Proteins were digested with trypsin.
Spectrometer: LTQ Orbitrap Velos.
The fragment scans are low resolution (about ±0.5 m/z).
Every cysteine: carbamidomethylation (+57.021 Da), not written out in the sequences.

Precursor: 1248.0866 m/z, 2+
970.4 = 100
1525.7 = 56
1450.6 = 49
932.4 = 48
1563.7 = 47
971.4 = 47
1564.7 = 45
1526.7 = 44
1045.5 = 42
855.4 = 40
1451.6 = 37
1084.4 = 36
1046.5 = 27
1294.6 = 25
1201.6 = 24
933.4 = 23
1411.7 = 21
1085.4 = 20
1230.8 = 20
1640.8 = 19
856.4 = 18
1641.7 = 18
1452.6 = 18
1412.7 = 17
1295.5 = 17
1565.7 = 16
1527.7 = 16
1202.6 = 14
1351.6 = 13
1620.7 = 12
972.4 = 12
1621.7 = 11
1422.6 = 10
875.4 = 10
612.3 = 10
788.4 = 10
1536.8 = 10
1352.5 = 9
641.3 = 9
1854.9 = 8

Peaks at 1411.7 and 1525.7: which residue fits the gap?
Gap 114.0: asparagine (N), residue mass 114.0.

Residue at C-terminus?
Residue: lysine (K).

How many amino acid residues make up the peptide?
A total of 21 residues.

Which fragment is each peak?
641.3  y5
788.4  y6
875.4  y7
932.4  y8
1045.5  y9
1201.6  y11
1411.7  y13
1525.7  y14
1640.8  y15
612.3  b4
855.4  b6
970.4  b7
1084.4  b8
1294.6  b10
1351.6  b11
1450.6  b12
1563.7  b13
1620.7  b14
1854.9  b16
1422.6  a12
856.4  b6+i
933.4  y8+i
971.4  b7+i
1046.5  y9+i
1085.4  b8+i
1202.6  y11+i
1295.5  b10+i
1352.5  b11+i
1412.7  y13+i
1451.6  b12+i
1526.7  y14+i
1564.7  b13+i
1621.7  b14+i
1641.7  y15+i

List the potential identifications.
YRYEQDDNPLGVIGSFTYTEK (0.99)

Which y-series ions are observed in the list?
y5, y6, y7, y8, y9, y11, y13, y14 and y15.